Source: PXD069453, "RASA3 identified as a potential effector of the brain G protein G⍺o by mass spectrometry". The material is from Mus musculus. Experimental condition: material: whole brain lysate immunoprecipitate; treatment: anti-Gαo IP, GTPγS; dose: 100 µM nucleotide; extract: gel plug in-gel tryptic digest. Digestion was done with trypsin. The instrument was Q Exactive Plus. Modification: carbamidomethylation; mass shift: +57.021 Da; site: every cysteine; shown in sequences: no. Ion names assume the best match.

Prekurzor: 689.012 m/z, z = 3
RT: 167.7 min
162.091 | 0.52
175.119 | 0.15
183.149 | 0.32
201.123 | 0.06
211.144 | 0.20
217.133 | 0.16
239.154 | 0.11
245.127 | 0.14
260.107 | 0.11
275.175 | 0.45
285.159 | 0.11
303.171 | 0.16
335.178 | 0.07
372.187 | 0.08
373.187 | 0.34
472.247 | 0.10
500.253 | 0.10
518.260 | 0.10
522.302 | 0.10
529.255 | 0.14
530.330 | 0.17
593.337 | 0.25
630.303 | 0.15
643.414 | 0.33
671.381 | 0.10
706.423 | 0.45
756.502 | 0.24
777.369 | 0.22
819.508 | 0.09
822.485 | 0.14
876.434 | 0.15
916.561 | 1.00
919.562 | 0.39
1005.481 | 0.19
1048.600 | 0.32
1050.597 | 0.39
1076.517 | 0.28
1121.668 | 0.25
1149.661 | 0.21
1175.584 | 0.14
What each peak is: y3 +MGK (335.18), y5 +GH (529.26), y6 +T (630.30), y7 +F (777.37), y8 +V (876.43), y9 +E (1005.48), y10 +A (1076.52), y11 +V (1175.58), b2 +[Acetyl]-FL (303.17), b4 +SQ (518.26), b2-H2O (285.16), b3-H2O (372.19), b4-H2O (500.25), a1 (162.09), a2 (275.18), internal-QPF (373.19)
Match: [Acetyl]-FLSQPFQVAEVFTGHMGK
Confidence: 85%
Runners-up: another sequence or form 15%
Mods: acetylation on the N-terminus
Chemical formula: C96H141N23O26S
Cleavages seen: 10 of 17
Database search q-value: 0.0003
Protein match: ATP synthase F(1) complex catalytic subunit beta, mitochondrial (Atp5f1b, P56480)
Residues: 463-480
Order taken from the database: F1-L2, S3-Q4, P5-Q7, G14-H15, M16-K18